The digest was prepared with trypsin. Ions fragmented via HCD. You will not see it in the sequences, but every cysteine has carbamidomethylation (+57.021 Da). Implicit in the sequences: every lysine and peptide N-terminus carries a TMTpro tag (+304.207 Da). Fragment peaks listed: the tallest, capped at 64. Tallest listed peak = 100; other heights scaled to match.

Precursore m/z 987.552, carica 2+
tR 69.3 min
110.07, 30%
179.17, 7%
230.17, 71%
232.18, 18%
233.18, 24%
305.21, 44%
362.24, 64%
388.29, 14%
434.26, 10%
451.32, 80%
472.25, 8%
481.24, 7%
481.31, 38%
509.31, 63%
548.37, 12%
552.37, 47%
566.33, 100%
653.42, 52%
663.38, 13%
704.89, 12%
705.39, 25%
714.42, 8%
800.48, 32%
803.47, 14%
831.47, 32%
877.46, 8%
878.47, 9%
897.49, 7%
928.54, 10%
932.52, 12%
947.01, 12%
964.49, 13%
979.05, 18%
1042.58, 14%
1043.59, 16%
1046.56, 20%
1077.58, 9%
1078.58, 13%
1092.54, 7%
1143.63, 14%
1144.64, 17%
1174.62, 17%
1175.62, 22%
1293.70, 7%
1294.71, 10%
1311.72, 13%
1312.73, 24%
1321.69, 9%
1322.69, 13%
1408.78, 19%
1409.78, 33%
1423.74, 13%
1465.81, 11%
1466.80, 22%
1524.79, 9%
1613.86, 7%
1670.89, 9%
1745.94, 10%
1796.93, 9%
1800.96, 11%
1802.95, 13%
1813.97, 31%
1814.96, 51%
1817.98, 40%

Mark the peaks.
451.32 [y1 +K] | 552.37 [y2 +T] | 653.42 [y3 +T] | 800.48 [y4 +F] | 928.54 [y5 +Q] | 1042.58 [y6 +N] | 1143.63 [y7 +T] | 1311.72 [y9 +PA] | 1408.78 [y10 +P] | 704.89 [y10++] | 1465.81 [y11 +G] | 362.24 [b1 +G] | 509.31 [b2 +F] | 566.33 [b3 +G] | 663.38 [b4 +P] | 831.47 [b6 +PA] | 932.52 [b7 +T] | 1046.56 [b8 +N] | 1174.62 [b9 +Q] | 1321.69 [b10 +F] | 481.31 [a2] | 803.47 [a6] | 1293.70 [a10] | 979.05 [prec-NH3++] | 481.24 [int. PPATN] | 305.21 [tag ion] | 1043.59 [y6 13C] | 1144.64 [y7 13C] | 1175.62 [b9 13C] | 1294.71 [a10 13C] | 1322.69 [b10 13C]

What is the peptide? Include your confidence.
GFGPPATNQFTTK
Match confidence: secure
Close rivals: none found

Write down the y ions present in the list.
y1, y2, y3, y4, y5, y6, y7, y9, y10 and y11.

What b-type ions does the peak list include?
b1, b2, b3, b4, b6, b7, b8, b9 and b10.

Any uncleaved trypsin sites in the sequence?
No site was missed.

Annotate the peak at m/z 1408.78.
The signal at m/z 1408.78 is annotated y10: the last 10 residues (PPATNQFTTK), charge 1+.